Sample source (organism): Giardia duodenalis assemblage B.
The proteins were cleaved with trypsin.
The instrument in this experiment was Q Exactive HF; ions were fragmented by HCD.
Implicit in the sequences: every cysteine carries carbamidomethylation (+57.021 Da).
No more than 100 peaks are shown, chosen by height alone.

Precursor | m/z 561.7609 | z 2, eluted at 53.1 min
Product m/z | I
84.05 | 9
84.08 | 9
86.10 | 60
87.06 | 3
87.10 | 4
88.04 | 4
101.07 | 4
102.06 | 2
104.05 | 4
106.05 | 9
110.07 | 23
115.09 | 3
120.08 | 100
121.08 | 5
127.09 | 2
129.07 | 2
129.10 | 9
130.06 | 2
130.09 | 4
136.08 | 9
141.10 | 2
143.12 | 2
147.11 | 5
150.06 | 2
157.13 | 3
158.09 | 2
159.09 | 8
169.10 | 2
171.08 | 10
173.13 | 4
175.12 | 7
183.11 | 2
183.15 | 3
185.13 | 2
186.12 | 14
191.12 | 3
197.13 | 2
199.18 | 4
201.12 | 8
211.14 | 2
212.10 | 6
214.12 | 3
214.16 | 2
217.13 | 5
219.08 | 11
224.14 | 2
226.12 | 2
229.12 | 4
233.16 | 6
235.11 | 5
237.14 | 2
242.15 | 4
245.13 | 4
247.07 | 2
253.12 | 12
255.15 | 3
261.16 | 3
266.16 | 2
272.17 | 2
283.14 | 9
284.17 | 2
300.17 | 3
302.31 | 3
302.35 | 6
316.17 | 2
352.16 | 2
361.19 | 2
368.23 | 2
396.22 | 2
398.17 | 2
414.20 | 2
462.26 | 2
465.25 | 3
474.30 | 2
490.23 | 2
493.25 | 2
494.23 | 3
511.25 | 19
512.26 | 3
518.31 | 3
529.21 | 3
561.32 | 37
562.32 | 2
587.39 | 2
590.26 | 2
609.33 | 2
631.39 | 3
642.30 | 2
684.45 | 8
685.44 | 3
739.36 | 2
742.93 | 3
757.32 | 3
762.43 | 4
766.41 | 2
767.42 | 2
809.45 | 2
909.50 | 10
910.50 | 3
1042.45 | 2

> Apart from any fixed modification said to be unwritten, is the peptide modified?
No reportable modification.

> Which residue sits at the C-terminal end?
That is serine (S).

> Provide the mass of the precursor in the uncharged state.
M = (m/z − 1.00728) × 2 = 1121.507 Da.

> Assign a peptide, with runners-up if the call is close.
DMPNALDIFS
Estimated confidence: secure, 99%

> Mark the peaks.
Imm-L/I (86.10) | Imm-N (87.06) | Imm-L/I 13C (87.10) | a1 (88.04) | Imm-M (104.05) | y1 (106.05) | Imm-F (120.08) | Imm-F 13C (121.08) | a2 (219.08) | y2-H2O (235.11) | b2 (247.07) | y2 (253.12) | internal-PNA (283.14) | internal-PNAL (396.22) | internal-NALD (414.20) | internal-PNALD (511.25) | internal-PNALD 13C (512.26) | b5 (529.21) | b6 (642.30) | b7 (757.32)

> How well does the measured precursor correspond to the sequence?
m/z (calc) = 561.7604; error = +0.8 ppm.

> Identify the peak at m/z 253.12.
m/z 253.12: y2, the last 2 residues (FS), charge 1+.